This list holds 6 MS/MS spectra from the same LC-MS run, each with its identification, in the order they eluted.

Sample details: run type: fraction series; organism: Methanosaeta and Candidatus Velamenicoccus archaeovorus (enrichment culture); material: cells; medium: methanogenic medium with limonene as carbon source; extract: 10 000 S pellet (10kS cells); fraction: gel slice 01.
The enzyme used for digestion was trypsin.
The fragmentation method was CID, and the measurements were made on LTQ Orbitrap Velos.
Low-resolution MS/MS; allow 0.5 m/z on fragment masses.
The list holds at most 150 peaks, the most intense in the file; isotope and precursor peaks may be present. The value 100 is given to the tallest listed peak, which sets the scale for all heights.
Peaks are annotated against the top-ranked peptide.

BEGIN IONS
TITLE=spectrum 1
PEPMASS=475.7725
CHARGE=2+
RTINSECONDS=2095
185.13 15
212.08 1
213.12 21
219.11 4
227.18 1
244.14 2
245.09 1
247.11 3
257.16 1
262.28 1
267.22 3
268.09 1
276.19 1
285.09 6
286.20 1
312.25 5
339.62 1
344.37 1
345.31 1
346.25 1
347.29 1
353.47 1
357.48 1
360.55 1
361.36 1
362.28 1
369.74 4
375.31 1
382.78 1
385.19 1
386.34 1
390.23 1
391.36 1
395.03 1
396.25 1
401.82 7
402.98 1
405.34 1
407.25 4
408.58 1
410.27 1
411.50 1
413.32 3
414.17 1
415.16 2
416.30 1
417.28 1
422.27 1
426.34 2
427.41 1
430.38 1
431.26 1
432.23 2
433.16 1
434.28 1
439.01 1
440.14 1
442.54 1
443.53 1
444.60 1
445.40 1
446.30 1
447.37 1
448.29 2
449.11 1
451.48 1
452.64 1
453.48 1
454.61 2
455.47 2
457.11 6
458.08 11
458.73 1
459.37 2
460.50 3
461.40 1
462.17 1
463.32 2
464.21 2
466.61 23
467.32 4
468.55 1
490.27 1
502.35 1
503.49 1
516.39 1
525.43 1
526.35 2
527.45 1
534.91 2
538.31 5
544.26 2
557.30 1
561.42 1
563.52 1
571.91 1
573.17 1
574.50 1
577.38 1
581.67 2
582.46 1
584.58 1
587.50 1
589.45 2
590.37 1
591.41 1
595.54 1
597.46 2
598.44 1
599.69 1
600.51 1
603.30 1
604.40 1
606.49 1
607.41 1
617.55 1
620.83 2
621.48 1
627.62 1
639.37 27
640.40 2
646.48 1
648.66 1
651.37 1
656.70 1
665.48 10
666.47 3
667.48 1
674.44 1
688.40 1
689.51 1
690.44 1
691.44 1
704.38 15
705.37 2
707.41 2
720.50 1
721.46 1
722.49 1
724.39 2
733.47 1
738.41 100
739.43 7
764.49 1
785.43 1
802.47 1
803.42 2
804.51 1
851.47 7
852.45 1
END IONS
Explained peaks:
m/z 244.14: y2 +PK
m/z 407.25: y3 +Y
m/z 538.31: y4 +M
m/z 639.37: y5 +T
m/z 738.41: y6 +V
m/z 369.74: y6²⁺
m/z 851.47: y7 +L
m/z 426.34: y7²⁺
m/z 213.12: b2 +VL
m/z 312.25: b3 +V
m/z 413.32: b4 +T
m/z 544.26: b5 +M
m/z 707.41: b6 +Y
m/z 185.13: a2
m/z 466.61: precursor-H2O²⁺
m/z 414.17: b4 isotope
m/z 640.40: y5 isotope
m/z 739.43: y6 isotope
m/z 852.45: y7 isotope
Putative peptide: VLVTMYPK
Estimated confidence: confident

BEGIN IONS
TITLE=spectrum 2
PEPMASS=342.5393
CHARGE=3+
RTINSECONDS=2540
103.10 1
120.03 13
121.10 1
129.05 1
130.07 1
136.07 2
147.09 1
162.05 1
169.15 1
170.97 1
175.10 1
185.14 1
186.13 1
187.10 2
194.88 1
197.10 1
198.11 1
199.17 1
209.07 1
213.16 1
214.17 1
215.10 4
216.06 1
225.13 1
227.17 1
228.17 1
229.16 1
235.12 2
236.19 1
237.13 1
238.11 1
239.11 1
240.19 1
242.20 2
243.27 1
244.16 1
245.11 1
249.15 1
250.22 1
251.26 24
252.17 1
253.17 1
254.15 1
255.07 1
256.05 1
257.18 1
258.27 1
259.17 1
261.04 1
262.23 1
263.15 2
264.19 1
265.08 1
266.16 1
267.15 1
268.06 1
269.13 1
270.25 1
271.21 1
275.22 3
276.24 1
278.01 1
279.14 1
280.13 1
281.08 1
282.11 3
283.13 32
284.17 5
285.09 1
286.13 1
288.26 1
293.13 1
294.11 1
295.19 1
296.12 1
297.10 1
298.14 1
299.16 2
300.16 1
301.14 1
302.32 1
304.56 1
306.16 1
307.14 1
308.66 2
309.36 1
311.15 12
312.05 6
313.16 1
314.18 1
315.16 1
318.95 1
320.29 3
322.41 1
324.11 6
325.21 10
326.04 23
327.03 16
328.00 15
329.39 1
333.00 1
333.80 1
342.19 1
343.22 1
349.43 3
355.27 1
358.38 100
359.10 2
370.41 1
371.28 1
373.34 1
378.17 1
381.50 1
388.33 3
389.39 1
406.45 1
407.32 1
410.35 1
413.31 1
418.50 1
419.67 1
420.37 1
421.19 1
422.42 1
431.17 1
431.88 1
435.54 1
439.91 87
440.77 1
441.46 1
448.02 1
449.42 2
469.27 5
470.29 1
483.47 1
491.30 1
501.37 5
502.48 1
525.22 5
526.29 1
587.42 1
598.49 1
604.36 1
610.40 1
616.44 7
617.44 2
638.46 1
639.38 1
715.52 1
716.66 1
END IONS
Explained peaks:
m/z 275.22: y2 +KK
m/z 388.33: y3 +I
m/z 501.37: y4 +L
m/z 251.26: y4²⁺
m/z 616.44: y5 +D
m/z 358.38: y6²⁺ +V
m/z 439.91: y7²⁺ +Y
m/z 311.15: b2 +FY
m/z 525.22: b4 +VD
m/z 263.15: b4²⁺
m/z 349.43: y6-H2O²⁺
m/z 283.13: a2
m/z 120.03: imm F
m/z 136.07: imm Y
m/z 389.39: y3 isotope
m/z 502.48: y4 isotope
m/z 526.29: b4 isotope
m/z 617.44: y5 isotope
Putative peptide: FYVDLIKK
Estimated confidence: confident

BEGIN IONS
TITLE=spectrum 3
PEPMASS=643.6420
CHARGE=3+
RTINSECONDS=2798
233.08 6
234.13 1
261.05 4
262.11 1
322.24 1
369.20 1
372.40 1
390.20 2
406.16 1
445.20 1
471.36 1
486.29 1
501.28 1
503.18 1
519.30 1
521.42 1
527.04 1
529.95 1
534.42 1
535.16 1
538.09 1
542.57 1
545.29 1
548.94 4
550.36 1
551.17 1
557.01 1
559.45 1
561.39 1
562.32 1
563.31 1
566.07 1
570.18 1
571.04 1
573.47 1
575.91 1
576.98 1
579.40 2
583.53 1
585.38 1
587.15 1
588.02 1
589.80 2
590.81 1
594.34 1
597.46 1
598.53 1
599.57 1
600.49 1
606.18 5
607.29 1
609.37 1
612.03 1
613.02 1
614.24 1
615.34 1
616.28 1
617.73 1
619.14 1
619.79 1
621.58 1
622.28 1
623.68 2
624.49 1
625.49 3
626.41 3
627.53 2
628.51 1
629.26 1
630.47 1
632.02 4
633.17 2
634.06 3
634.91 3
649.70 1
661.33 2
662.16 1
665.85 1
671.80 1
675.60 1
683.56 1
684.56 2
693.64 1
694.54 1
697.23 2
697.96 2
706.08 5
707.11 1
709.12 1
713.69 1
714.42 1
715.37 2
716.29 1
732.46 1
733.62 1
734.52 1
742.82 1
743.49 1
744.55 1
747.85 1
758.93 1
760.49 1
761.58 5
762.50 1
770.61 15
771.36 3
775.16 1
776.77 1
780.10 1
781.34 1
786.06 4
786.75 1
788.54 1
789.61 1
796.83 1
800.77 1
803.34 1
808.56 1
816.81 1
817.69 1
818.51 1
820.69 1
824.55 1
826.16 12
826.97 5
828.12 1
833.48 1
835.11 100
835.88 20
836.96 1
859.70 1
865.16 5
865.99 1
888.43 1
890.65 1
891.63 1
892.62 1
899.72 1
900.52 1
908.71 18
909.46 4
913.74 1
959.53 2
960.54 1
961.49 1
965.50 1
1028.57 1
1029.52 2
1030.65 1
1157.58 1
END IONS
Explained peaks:
m/z 548.94: y9²⁺
m/z 706.08: y11²⁺ +QW
m/z 908.71: y14²⁺ +FEE
m/z 606.18: y14³⁺
m/z 233.08: a2
m/z 770.61: y12²⁺ or b12²⁺
m/z 835.11: y13²⁺ or b13²⁺
Putative peptide: LFEEQWHAQQELENK
Estimated confidence: confident

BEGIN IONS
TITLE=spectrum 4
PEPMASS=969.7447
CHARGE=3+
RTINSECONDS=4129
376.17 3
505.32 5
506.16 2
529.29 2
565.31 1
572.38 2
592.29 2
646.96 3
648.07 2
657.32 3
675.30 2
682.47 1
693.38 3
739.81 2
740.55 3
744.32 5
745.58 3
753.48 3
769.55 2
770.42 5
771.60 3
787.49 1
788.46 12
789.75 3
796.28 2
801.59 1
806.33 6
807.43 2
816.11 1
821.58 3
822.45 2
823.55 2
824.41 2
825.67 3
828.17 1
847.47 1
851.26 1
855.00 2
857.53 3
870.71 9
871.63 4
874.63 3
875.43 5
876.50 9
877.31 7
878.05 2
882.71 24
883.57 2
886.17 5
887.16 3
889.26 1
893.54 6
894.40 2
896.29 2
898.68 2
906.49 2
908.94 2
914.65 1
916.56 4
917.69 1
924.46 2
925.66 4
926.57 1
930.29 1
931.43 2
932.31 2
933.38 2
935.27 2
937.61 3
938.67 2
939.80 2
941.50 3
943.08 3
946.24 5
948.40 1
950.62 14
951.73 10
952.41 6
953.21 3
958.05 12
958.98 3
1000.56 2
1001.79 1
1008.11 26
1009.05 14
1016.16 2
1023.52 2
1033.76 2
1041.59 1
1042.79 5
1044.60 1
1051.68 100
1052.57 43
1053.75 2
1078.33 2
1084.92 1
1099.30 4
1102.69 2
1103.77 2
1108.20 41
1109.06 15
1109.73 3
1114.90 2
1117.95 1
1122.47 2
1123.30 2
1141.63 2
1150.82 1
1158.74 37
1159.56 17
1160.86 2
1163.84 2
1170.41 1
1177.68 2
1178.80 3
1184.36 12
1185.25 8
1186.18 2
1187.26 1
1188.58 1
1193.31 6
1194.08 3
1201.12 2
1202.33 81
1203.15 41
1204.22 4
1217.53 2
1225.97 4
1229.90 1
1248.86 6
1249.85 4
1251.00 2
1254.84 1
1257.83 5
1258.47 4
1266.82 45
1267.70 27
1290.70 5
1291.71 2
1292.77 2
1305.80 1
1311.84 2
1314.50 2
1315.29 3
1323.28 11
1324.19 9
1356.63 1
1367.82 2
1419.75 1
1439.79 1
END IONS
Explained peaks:
m/z 753.48: y6
m/z 739.81: y12²⁺
m/z 821.58: y13²⁺ +Y
m/z 950.62: y15²⁺ +EE
m/z 1008.11: y16²⁺ +D
m/z 1051.68: y17²⁺ +S
m/z 1108.20: y18²⁺ +L
m/z 1158.74: y19²⁺ +T
m/z 1202.33: y20²⁺ +S
m/z 1266.82: y21²⁺ +E
m/z 1323.28: y22²⁺ +L
m/z 882.71: y22³⁺
m/z 376.17: b3 +DFL
m/z 505.32: b4 +E
m/z 693.38: b6 +ST
m/z 893.54: b8 +LS
m/z 788.46: b7-H2O
m/z 875.43: b8-H2O
m/z 506.16: b4 isotope
m/z 894.40: b8 isotope
Putative peptide: DFLESTLSDEEYWDESHAAQESYR
Estimated confidence: confident

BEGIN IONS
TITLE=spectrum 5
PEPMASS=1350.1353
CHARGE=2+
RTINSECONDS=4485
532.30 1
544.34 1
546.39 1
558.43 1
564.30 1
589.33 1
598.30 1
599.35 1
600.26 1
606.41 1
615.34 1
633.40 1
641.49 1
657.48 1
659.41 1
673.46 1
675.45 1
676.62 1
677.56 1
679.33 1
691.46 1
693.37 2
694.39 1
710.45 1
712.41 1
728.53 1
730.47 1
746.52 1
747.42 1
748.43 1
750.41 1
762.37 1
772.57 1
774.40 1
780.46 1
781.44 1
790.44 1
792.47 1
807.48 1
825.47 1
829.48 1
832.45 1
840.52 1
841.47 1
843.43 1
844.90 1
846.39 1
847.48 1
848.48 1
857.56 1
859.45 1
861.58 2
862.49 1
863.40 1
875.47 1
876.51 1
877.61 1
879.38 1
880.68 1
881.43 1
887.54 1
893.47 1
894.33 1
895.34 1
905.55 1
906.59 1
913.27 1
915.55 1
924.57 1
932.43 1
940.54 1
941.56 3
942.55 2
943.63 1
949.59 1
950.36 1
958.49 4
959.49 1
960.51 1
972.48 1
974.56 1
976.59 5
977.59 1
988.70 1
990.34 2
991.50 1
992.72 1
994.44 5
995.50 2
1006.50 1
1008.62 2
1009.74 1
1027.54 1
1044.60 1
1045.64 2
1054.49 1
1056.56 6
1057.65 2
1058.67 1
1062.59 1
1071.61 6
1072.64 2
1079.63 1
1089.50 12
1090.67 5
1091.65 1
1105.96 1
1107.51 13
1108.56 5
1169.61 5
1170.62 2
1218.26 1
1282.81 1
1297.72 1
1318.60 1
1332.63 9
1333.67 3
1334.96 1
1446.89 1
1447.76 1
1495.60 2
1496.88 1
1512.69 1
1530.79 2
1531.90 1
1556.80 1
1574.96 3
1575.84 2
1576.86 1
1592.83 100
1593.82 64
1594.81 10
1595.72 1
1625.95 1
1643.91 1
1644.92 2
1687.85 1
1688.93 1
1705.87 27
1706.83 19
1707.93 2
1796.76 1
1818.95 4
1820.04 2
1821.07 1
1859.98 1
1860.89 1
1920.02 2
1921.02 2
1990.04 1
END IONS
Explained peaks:
m/z 693.37: y6
m/z 941.56: y8 +TF
m/z 1056.56: y9 +D
m/z 1169.61: y10 +L
m/z 1332.63: y11 +Y
m/z 1495.60: y12 +Y
m/z 1592.83: y13 +P
m/z 1705.87: y14 +L
m/z 1818.95: y15 +L
m/z 994.44: b9
m/z 1107.51: b10 +L
m/z 976.59: b9-H2O
m/z 1089.50: b10-H2O
m/z 694.39: y6 isotope
m/z 942.55: y8 isotope
m/z 977.59: b9-H2O isotope
m/z 995.50: b9 isotope
m/z 1057.65: y9 isotope
m/z 1090.67: b10-H2O isotope
m/z 1108.56: b10 isotope
m/z 1170.62: y10 isotope
m/z 1333.67: y11 isotope
m/z 1593.82: y13 isotope
m/z 1706.83: y14 isotope
m/z 1820.04: y15 isotope
Putative peptide: FVDSDDTTLLPYYLDTFSTTEQK
Estimated confidence: fairly confident

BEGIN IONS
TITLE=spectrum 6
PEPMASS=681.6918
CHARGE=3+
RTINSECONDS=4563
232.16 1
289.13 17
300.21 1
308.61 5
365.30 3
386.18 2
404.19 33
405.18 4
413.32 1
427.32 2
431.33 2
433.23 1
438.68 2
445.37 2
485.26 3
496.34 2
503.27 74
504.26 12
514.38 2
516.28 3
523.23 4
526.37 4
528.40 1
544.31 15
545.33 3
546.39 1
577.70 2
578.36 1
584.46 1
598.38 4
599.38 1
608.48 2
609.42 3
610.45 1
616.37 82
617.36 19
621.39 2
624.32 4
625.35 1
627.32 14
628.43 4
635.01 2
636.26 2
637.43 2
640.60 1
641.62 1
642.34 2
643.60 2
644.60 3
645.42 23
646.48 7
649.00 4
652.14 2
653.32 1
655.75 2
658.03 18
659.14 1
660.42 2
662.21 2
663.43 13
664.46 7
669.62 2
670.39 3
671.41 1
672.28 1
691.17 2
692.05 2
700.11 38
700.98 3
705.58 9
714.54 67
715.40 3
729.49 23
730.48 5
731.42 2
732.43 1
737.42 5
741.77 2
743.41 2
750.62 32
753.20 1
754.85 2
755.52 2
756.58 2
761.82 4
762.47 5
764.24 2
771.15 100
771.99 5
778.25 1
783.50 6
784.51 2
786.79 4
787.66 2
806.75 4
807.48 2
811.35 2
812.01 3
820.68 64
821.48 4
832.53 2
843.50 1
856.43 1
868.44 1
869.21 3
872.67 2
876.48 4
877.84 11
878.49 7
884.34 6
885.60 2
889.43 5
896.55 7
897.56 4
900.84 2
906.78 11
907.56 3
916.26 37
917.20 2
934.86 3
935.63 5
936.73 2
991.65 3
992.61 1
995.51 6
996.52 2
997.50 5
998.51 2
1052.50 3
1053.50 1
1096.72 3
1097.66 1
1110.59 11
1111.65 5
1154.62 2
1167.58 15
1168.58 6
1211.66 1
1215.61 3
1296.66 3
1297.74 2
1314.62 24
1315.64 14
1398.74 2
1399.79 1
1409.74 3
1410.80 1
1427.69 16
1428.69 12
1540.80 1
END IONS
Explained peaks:
m/z 289.13: y3 +GGR
m/z 404.19: y4 +D
m/z 503.27: y5 +V
m/z 616.37: y6 +I
m/z 729.49: y7 +I
m/z 876.48: y8 +F
m/z 991.65: y9 +D
m/z 496.34: y9²⁺
m/z 700.11: y12²⁺ +PFY
m/z 750.62: y13²⁺ +T
m/z 872.67: y15²⁺ +ML
m/z 916.26: y16²⁺ +S
m/z 431.33: b4
m/z 544.31: b5 +L
m/z 645.42: b6 +T
m/z 889.43: b8 +PF
m/z 1052.50: b9 +Y
m/z 1167.58: b10 +D
m/z 1314.62: b11 +F
m/z 658.03: b11²⁺
m/z 1427.69: b12 +I
m/z 714.54: b12²⁺
m/z 771.15: b13²⁺ +I
m/z 820.68: b14²⁺ +V
m/z 877.84: b15²⁺ +D
m/z 906.78: b16²⁺ +G
m/z 485.26: y5-H2O
m/z 598.38: y6-H2O
m/z 526.37: b5-H2O
m/z 627.32: b6-H2O
m/z 1296.66: b11-H2O
m/z 1409.74: b12-H2O
m/z 705.58: b12-H2O²⁺
m/z 405.18: y4 isotope
m/z 504.26: y5 isotope
m/z 545.33: b5 isotope
m/z 599.38: y6-H2O isotope
m/z 617.36: y6 isotope
m/z 628.43: b6-H2O isotope
m/z 646.48: b6 isotope
m/z 730.48: y7 isotope
m/z 992.61: y9 isotope
m/z 1053.50: b9 isotope
m/z 1168.58: b10 isotope
m/z 1297.74: b11-H2O isotope
m/z 1315.64: b11 isotope
m/z 1410.80: b12-H2O isotope
m/z 1428.69: b12 isotope
Putative peptide: IVSMLTPFYDFIIVDGGR
Estimated confidence: confident